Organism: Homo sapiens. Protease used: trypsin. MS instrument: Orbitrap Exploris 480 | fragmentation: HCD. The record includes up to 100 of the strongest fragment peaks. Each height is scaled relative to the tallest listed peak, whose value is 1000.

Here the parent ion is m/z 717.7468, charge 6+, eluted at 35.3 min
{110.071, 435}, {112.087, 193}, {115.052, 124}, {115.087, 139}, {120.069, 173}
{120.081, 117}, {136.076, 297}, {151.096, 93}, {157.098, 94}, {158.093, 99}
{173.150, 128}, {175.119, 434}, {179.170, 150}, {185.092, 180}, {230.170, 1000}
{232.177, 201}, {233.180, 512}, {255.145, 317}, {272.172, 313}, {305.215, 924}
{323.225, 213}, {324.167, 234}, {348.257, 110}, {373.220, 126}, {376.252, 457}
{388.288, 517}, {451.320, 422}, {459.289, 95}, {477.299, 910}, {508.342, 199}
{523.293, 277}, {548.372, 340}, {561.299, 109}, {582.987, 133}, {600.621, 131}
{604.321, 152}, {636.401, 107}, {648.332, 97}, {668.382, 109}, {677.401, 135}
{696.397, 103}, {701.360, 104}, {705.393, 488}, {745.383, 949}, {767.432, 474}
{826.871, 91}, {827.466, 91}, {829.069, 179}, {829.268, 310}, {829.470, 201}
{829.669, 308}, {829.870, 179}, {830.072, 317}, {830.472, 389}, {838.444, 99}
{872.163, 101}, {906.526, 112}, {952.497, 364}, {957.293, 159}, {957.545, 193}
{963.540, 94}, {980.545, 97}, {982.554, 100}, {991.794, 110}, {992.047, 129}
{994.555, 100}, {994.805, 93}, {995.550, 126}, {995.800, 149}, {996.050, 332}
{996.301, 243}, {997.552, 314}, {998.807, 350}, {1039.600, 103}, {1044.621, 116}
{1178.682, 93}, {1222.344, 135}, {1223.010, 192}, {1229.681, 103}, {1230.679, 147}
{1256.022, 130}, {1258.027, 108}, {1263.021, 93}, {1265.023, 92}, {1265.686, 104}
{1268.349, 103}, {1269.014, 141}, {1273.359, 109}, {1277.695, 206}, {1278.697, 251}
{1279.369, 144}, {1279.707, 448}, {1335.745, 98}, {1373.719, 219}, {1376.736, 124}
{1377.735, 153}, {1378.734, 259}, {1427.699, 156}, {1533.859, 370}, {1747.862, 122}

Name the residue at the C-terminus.
It is arginine (R).

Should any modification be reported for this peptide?
Yes (a TMTpro tag on the N-terminus, a TMTpro tag on K16, a TMTpro tag on K17 and a TMTpro tag on K22).

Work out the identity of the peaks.
imm. R-NH3 112.087; imm. F 120.081; y1-NH3 158.093; y1 175.119; y2-NH3 255.145; y2 272.172; tag ion 305.215; a1 348.257; y3 373.220; b1 376.252; b2-H2O 459.289; b2 477.299; b7++ 523.293; y5 561.299; y6 648.332; y10++ 668.382; a4 677.401; b4 705.393; y7 745.383; y12++ 767.432; b13++ 838.444; b15++ 952.497; y10 1335.745; y12 1533.859

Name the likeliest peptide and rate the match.
  (tmtpro)-ATPMPSRPSTTPFIDK(tmtpro)K(tmtpro)PTSAK(tmtpro)PSSTTPR | 99%

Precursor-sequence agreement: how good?
The m/z should be 717.7466 in theory, so the error is +0.3 ppm.

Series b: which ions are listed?
b1, b2, b4, b7, b13 and b15.